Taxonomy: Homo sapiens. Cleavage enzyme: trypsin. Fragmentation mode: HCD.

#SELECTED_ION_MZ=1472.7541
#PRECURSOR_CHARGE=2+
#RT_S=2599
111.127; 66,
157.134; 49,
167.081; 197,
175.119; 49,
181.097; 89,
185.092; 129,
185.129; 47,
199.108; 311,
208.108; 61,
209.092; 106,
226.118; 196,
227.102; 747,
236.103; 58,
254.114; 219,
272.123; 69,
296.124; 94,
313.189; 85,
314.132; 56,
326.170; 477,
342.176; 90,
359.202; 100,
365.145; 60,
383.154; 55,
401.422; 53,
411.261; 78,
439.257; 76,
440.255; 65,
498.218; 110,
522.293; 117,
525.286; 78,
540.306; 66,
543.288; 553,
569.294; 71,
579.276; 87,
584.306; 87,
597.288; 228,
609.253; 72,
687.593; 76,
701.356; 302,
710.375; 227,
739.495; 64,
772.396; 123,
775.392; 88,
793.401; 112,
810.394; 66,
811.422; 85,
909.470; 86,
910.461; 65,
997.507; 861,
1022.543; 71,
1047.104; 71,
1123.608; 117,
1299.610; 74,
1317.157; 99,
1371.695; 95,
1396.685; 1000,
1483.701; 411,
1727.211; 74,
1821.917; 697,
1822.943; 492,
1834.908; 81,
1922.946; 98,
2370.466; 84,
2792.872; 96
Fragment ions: 175.119 y1 +R, 359.202 y3 +PS, 543.288 y5 +PS, 701.356 y7 +GT, 772.396 y8 +A, 997.507 y10 +PQ, 1299.610 y14, 1396.685 y15 +P, 1483.701 y16 +S, 1821.917 y19 +PQL, 1922.946 y20 +T, 185.129 b2 +LA, 313.189 b3 +Q, 584.306 b6 +PSS, 810.394 b8 +PE, 909.470 b9 +V, 1022.543 b10 +L, 1123.608 b11 +T, 342.176 y3-NH3, 525.286 y5-H2O, 1371.695 y28-H2O^2, 157.134 a2, 167.081 int(PS-H2O), 181.097 int(TP-H2O), 185.092 int(PS), 199.108 int(TP), 209.092 int(PE-H2O), 226.118 int(QP), 227.102 int(PE), 254.114 int(PSS-H2O), 272.123 int(PSS), 296.124 int(SPE-H2O), 314.132 int(SPE), 326.170 int(PEV), 411.261 int(VLTP), 439.257 int(PEVL), 498.218 int(PSSPE), 540.306 int(PEVLT), 597.288 int(PSSPEV)
Top candidate: LAQPSSPEVLTPQLSPGSGTPQAGTPSPSR
Assignment confidence: 0.99
Modifications: none | Chemical formula: C126H206N36O45 | Calculated mass: 2943.4938 Da | Precursor error: -0.0 ppm | Precursor neutral mass: 2943.494 Da | Stretches of unproven order: L1-A2, P4-S6, P7-E8, P12-L14, G17-T20, P21-Q22, G24-T25, P26-S27, P28-S29